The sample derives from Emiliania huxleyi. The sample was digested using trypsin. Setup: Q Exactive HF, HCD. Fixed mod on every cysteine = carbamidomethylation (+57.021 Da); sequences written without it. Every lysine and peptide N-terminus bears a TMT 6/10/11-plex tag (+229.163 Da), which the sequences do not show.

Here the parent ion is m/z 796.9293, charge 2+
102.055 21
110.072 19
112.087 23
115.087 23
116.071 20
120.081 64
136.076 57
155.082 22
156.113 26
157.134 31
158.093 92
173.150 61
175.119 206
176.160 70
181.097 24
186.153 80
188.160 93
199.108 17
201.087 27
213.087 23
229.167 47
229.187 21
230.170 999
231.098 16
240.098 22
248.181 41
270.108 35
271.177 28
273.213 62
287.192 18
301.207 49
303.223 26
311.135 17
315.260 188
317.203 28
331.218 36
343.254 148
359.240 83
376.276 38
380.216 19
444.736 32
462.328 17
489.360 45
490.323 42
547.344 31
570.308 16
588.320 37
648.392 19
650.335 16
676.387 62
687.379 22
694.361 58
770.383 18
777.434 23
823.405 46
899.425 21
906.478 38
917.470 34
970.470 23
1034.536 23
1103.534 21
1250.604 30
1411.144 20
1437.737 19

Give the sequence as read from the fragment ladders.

The 2+ precursor ion, m/z 796.9293, has neutral mass 1591.844 Da.

For the y series, read from the C-terminus and start from water plus a proton (19.018):
y1 175.119: +156.101 = R
y3 359.240: +184.121 = tentatively A + L/I, order unknown
y(n) 687.379: +328.139 = a stretch that the mass alone does not identify
y(n) 917.470: +230.091 = tentatively E + T, or M + V, order unknown
y(n) 1103.534: +186.064 = tentatively W, or A + D, or E + G, order unknown
y(n) 1250.604: +147.070 = F
The whole peptide (MH+) lies 342.25 above the last y ion, matching L/I with the terminal +229.16

b ladder as read from the N-terminus, with a proton (1.007) as the base:
b1 343.254: +342.247 = L/I with the terminal +229.16
b2 490.323: +147.069 = F
b3 547.344: +57.021 = G
b4 676.387: +129.043 = E
b5 777.434: +101.047 = T
b6 906.478: +129.044 = E
b7 1034.536: +128.058 = Q

Given the precursor mass, the b ion at 1034.536 and the y ion at 359.240 break bonds that are 200.08 apart: tentatively A + E, order unknown

Sequence with mass gaps: LFGETEQ[200.08][184.121]R. Leu and Ile weigh the same, so both are written L.

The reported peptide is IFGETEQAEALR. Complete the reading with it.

AE weighs 200.080, for the gap of 200.08.
AL weighs 184.121, for the gap of 184.121.
The peptide's calculated mass is 1591.841 Da.

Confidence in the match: 99%
Explained peaks:
230.170 cleaved tag
175.119 y(1)
315.260 a(1)
343.254 b(1)
158.093 y(1)-NH3
359.240 y(3)
120.081 imm F
676.387 b(4)
490.323 b(2)
906.478 b(6)
917.470 y(8)
547.344 b(3)
1250.604 y(11)
271.177 y(2)-NH3
777.434 b(5)
112.087 imm R-NH3
1034.536 b(7)
687.379 y(6)
1103.534 y(10)
102.055 imm E
648.392 a(4)
462.328 a(2)